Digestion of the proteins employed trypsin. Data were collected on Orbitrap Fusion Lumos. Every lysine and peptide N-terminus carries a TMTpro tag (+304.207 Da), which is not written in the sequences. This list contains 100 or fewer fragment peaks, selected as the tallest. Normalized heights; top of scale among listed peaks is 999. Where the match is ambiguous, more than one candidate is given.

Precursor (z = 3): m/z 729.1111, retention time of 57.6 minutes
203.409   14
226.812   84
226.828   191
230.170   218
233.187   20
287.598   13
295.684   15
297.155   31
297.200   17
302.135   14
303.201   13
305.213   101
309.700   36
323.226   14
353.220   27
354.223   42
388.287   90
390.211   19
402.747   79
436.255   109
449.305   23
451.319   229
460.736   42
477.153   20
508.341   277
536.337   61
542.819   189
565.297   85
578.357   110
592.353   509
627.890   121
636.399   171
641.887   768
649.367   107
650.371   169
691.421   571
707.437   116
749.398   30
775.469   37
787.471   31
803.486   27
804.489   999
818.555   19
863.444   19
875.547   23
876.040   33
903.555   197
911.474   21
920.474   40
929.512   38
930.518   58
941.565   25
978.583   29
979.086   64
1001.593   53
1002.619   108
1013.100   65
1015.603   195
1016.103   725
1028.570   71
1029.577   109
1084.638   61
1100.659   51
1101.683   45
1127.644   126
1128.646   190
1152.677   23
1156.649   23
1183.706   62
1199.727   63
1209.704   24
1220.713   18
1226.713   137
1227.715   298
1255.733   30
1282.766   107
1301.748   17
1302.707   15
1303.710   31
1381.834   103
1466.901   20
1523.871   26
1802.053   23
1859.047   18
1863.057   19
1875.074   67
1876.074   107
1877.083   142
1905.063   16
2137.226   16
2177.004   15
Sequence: MESKVVVPAQGK
How sure: confident, 99%
Modifications: only the fixed ones | Chemical formula: C79[13C]21H172N18[15N]6O26S | Calculated monoisotopic mass: 2184.3122 Da | Intensity explained: 52% | Backbone bonds with an ion: 10 of 11 | Measured neutral mass: 2184.311 Da | Residues the ladder does not order: S3-K4
Assigned peaks: 804.489 y5 | 641.887 b6(2+) | 691.421 b7(2+) | 592.353 b5(2+) | 508.341 y2 | 451.319 y1 | 903.555 y6 | 542.819 b4(2+) | 636.399 y3 | 707.437 y4 | 436.255 b1 | 1002.619 y7 | 1282.766 b6 | 1381.834 b7 | 305.213 tag ion | 565.297 b2 | 402.747 y5(2+) | 1183.706 b5 | 1084.638 b4 | 354.223 y4(2+) | 775.469 b9(2+) | 297.155 internal-PAQ | 875.547 y11(2+)